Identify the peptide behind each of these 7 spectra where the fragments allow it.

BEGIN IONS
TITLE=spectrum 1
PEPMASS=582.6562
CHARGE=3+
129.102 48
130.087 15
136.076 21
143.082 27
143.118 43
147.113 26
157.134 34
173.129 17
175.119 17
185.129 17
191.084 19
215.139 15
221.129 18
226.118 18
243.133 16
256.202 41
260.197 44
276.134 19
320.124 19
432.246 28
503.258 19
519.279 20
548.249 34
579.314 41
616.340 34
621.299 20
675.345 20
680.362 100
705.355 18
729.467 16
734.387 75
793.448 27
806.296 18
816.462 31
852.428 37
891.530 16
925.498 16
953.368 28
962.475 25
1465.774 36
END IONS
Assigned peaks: 129.10 is y1-H2O | 130.09 is y1-NH3 | 147.11 is y1 | 503.26 is y5 | 616.34 is y6 | 621.30 is b5 | 734.39 is b6 | 816.46 is y8
ID: [Carbamyl]-TEHPLLPVTVINGGQK (unlikely, 35%)

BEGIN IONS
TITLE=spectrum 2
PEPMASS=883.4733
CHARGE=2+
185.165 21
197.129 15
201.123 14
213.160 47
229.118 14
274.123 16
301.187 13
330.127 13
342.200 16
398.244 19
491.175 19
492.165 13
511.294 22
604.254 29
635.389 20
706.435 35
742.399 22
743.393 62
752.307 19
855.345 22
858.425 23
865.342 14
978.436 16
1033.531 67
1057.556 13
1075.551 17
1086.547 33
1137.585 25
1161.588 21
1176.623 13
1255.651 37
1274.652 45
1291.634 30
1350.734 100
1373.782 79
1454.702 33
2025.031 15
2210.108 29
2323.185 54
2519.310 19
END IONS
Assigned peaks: 185.17 is a2 | 213.16 is b2 | 1057.56 is y10-H2O | 1075.55 is y10 | 1176.62 is y11 | 1291.63 is y12 | 1454.70 is y13
ID: VLVYDTNDGTLIDSLK (likely, 80%)

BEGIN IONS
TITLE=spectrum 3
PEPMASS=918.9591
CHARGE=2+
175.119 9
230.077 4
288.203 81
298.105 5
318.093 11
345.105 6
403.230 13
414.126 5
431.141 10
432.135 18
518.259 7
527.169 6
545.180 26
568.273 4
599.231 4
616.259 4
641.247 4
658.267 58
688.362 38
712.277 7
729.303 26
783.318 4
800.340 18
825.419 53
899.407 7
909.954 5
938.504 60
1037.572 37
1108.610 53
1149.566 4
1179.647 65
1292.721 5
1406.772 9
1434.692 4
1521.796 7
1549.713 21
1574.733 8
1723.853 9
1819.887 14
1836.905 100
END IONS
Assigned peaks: 175.12 is y1 | 288.20 is y2 | 403.23 is y3 | 518.26 is y4 | 688.36 is y6 | 909.95 is parent-H2O 2+ | 1149.57 is b9 | 1434.69 is b12 | 1549.71 is b13 | 1723.85 is y14
ID: IC[Carbamidomethyl]VETLNRYGLDDLR (possible, 60%)

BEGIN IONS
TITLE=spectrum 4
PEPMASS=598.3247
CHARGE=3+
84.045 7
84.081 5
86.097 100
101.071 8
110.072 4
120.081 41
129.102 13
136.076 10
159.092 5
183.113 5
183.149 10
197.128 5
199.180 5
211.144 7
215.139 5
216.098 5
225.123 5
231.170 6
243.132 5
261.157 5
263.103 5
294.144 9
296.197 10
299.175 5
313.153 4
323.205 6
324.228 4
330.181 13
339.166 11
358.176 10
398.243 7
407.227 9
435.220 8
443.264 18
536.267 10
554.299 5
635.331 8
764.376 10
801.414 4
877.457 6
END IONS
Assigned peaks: 84.05 is Imm-E-H2O | 84.08 is Imm-K-NH3 | 86.10 is Imm-L/I | 101.07 is Imm-Q | 120.08 is Imm-F | 129.10 is y1-H2O | 183.15 is internal LP-CO | 211.14 is internal LP | 215.14 is internal LE-CO | 216.10 is b2 | 225.12 is internal LE-H2O | 243.13 is internal LE | 261.16 is y2 | 263.10 is internal DF | 324.23 is internal LPI | 330.18 is y3-H2O | 435.22 is y4 | 536.27 is y5 | 635.33 is y6 | 764.38 is y7 | 801.41 is b7 | 877.46 is y8
ID: SQDFLPILLEVTSSNK picked at isotope +2 (confident, 99%)

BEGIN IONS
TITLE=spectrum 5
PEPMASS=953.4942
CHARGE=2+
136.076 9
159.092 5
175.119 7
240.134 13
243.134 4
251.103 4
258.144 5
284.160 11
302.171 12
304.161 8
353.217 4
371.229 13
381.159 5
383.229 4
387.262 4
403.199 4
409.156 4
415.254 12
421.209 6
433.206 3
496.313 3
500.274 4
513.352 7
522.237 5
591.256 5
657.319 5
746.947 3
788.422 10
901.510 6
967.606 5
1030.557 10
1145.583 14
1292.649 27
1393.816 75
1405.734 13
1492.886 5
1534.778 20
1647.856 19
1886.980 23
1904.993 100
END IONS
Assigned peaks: 175.12 is y1 | 240.13 is b2-H2O | 258.14 is b2 | 304.16 is y2 | 353.22 is b3-H2O | 371.23 is b3 | 433.21 is y3 | 500.27 is b4 | 788.42 is y6 | 901.51 is y7 | 1030.56 is y8 | 1145.58 is y9 | 1292.65 is y10 | 1405.73 is y11 | 1534.78 is y12 | 1647.86 is y13 | 1904.99 is parent
ID: EKIEIFDELNKLEER picked at isotope +1 (probable, 90%)

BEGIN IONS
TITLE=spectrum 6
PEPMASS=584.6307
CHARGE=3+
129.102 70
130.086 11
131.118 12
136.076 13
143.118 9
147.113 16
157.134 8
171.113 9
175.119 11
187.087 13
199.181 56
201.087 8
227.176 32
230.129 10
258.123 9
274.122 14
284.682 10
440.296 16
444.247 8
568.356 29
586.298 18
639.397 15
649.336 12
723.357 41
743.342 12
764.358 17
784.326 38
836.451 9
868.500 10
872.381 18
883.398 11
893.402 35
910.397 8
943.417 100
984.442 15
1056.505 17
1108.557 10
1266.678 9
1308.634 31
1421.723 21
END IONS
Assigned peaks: 129.10 is y1-H2O | 130.09 is y1-NH3 | 147.11 is y1 | 284.68 is b5 2+ | 440.30 is b4 | 568.36 is b5 | 639.40 is b6 | 784.33 is y6 | 868.50 is b8 | 883.40 is y7 | 984.44 is y8
ID: RLGIQAQTVSC[Carbamidomethyl]DFQK picked at isotope +1 (likely, 70%); or RLGIQAQ[Deamidated]TVSC[Carbamidomethyl]DFQK (unlikely, 20%)

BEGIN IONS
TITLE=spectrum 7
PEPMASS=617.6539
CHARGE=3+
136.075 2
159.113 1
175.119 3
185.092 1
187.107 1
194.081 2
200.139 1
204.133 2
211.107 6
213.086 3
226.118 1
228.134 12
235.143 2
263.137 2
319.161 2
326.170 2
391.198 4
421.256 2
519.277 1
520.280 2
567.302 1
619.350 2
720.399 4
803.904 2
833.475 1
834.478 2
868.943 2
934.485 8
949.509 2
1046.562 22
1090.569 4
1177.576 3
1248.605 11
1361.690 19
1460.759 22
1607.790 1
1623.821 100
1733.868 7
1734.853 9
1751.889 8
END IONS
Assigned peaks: 136.08 is Imm-Y | 175.12 is y1 | 200.14 is a2 | 211.11 is b2-NH3 | 228.13 is b2 | 235.14 is internal YV-CO | 263.14 is internal YV | 391.20 is b3 | 421.26 is y3 | 803.90 is y13-NH3 2+ | 934.49 is y7 | 1177.58 is y9 | 1248.61 is y10 | 1361.69 is y11 | 1460.76 is y12 | 1623.82 is y13 | 1733.87 is y14-H2O | 1734.85 is y14-NH3 | 1751.89 is y14
ID: VQYVLAQDRNNEVFR (confident, 99%)
Mass error: -2.0 ppm

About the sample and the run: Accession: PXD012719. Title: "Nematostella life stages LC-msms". The sample was sourced from Nematostella vectensis. Cleavage enzyme: trypsin. Tandem mass spectra were obtained on Q Exactive. The peak lists were processed by MaxQuant, which moves fragments of known charge to their 1+ m/z.